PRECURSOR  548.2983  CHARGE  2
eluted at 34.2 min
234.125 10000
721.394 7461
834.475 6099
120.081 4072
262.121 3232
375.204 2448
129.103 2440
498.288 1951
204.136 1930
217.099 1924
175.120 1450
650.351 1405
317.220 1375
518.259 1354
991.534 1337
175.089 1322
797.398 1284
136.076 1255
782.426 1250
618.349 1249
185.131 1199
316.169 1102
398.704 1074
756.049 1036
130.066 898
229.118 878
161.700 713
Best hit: NFLAADFLGK
Estimated confidence: firm
Modifications: none
Monoisotopic mass: 1094.5760 Da
Matched intensity: 67%
Cleavages seen: 5 of 9
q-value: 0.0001
From protein: 3-oxoacyl-[acyl-carrier-protein] synthase 2 (DEACI_2641, A0A8S0X5W5)
Position in protein: 55-64
Protein's organism: Acididesulfobacillus acetoxydans
Peak assignments: immonium F (120.081), y(1)-H2O (129.103), int(LA) (185.131), y(2) (204.136), a(2) (234.125), b(2) (262.121), y(3) (317.220), b(3) (375.204), y(6) (650.351), y(7) (721.394), y(8) (834.475)

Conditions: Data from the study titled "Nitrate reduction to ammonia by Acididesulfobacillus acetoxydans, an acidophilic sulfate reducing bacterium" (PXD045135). The specimen is from Acididesulfobacillus acetoxydans. Experimental condition: strain: DSM 29876; material: cells; medium: anoxic basal medium with glycerol and yeast extract; time: mid-exponential phase; treatment: sulfate as electron acceptor (20 mM sulfate). Digestion: trypsin. The mass spectrometer used was Orbitrap Exploris 480, with HCD as the fragmentation method.